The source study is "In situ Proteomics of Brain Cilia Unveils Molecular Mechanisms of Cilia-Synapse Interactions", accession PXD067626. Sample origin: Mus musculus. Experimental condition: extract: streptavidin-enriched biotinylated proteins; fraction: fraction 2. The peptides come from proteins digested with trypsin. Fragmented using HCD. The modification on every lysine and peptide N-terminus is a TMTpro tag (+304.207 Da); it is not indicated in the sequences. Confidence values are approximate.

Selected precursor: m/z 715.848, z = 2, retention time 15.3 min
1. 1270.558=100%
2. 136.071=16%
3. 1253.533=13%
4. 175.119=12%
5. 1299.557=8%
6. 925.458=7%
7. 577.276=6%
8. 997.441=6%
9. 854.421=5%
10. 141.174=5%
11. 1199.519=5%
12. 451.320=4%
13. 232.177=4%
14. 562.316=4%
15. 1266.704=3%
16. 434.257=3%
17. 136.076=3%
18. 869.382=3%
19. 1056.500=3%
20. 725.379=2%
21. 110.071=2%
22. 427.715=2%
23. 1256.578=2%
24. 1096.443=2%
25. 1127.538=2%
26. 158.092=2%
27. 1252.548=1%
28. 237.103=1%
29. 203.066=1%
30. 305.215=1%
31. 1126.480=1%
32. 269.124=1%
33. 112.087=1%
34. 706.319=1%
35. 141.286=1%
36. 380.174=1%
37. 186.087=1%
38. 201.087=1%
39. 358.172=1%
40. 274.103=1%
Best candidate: EQYEAMAER
Assignment confidence: high
Chemical formula: C54[13C]7H96N14[15N]2O21S
Intensity explained: 27%
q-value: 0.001
Precursor neutral mass: 1429.681 Da
Fragment annotation: 175.119 -> y1, 925.458 -> b5, 577.276 -> y5, 997.441 -> y8, 854.421 -> b4, 562.316 -> b2, 434.257 -> b1, 136.076 -> imm. Y, 869.382 -> y7, 1056.500 -> b6, 725.379 -> b3, 1256.578 -> b8, 1127.538 -> b7, 158.092 -> y1-NH3, 305.215 -> tag ion, 112.087 -> imm. R-NH3, 706.319 -> y6, 358.172 -> y3-NH3